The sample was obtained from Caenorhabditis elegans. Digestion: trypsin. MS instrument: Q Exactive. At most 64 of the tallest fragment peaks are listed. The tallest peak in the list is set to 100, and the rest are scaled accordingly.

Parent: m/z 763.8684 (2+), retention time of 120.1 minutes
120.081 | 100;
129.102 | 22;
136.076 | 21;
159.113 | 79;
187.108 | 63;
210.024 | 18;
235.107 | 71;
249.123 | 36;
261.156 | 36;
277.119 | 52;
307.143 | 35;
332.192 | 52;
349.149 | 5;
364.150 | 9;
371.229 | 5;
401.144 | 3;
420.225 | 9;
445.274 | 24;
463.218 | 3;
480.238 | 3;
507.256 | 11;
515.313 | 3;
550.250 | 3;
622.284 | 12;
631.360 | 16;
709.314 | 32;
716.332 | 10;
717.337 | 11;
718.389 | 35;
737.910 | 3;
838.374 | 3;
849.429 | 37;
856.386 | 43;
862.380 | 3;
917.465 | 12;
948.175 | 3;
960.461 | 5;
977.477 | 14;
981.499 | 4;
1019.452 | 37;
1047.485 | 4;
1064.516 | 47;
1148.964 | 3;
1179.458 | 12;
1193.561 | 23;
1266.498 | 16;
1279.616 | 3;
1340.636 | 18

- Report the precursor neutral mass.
  Applying (m/z − 1.00728) × 2 yields 1525.722 Da.

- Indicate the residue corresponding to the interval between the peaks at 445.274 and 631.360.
  The match is tryptophan (W): gap 186.086, residue mass 186.079.

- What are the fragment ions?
  y3 +GGK 261.156
y4 +A 332.192
y5 +I 445.274
y6 +W 631.360
y7 +S 718.389
y8 +M 849.429
y9 +Q 977.477
y10 +S 1064.516
y11 +E 1193.561
y12 +F 1340.636
b2 +SV 187.108
b4 +FE 463.218
b5 +S 550.250
y1-H2O 129.102
y9-NH3 960.461
y9-H2O 2+ 480.238
y10-NH3 1047.485
a2 159.113
int FE-CO 249.123
int FE 277.119
int FES 364.150
imm. F 120.081

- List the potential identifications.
  - SVFESQMSWIAGGK [0.99]

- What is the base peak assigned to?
  The peak at m/z 120.081 is imm. F: the immonium ion of phenylalanine.